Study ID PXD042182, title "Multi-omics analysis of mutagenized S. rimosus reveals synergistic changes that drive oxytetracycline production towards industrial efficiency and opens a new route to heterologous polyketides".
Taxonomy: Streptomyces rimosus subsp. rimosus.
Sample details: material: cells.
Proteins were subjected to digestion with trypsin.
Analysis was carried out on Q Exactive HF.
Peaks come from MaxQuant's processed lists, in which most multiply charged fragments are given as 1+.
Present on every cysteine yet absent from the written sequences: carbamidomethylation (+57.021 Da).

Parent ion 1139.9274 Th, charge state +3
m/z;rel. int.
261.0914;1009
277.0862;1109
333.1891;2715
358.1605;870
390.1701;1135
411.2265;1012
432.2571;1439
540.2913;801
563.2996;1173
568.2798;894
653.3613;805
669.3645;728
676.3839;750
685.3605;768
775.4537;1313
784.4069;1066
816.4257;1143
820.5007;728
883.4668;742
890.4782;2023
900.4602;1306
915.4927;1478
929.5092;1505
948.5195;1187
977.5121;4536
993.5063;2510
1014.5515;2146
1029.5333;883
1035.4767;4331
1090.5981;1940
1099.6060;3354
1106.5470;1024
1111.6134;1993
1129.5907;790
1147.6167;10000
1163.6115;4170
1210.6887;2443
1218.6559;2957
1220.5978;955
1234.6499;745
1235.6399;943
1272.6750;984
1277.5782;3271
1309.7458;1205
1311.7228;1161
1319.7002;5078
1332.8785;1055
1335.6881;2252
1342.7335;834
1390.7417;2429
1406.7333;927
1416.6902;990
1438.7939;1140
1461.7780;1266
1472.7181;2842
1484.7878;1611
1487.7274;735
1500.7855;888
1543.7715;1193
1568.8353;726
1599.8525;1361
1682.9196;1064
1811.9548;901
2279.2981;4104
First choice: EM(ox)LPVVDKPAIQYVVEEAATAGLSDVLMVTGR
Confidence in the match: very high
Modified residues: oxidation on M2
Chemical formula: C150H249N37O49S2
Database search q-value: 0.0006
Source protein: UTP--glucose-1-phosphate uridylyltransferase (gtaB, A0ABY3Z6V7)
Position in protein: 51-82
Organism: Streptomyces rimosus
Observed mass: 3416.760 Da
Order taken from the database: E1-M2, P4-V6, D7-Q12, V15-E17, T30-R32
Fragment assignments: 333.1891 is y3 | 432.2571 is y4 | 563.2996 is y5 | 676.3839 is y6 | 775.4537 is y7 | 890.4782 is y8 | 977.5121 is y9 | 1090.5981 is y10 | 1147.6167 is y11 | 1218.6559 is y12 | 1319.7002 is y13 | 1390.7417 is y14 | 1461.7780 is y15 | 277.0862 is b2 | 390.1701 is b3 | 685.3605 is b6 | 669.3645 is b12²⁺ | 1500.7855 is b13 | 1599.8525 is b14 | 568.2798 is b5-H2O | 358.1605 is internal VEE | 411.2265 is internal PVVD